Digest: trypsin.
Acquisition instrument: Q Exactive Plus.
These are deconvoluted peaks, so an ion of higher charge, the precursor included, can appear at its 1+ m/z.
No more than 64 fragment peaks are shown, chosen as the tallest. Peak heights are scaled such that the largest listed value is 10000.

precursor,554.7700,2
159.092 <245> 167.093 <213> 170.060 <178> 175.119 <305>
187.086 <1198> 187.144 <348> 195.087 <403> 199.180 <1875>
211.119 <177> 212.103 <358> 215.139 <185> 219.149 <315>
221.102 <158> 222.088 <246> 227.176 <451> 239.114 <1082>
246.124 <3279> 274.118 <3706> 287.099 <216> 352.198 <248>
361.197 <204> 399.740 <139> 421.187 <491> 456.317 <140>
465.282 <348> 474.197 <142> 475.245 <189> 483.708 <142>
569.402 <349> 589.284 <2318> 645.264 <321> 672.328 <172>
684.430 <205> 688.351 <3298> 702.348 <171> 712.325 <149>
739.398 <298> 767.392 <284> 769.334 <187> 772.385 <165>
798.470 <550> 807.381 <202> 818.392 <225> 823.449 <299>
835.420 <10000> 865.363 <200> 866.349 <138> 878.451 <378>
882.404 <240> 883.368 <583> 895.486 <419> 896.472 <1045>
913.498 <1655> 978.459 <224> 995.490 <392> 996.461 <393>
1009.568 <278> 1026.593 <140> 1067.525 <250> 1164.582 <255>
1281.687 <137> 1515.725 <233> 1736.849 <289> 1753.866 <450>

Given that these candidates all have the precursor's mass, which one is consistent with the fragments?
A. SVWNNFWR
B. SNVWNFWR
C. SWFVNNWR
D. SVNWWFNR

Final answer: C, SWFVNNWR.

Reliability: high, 99%
Interpreted peaks:
- imm. W, 159.092
- y1, 175.119
- a2, 246.124
- b2, 274.118
- y2, 361.197
- b3, 421.187
- y3, 475.245
- y4, 589.284
- y5, 688.351
- y6-NH3, 818.392
- y6, 835.420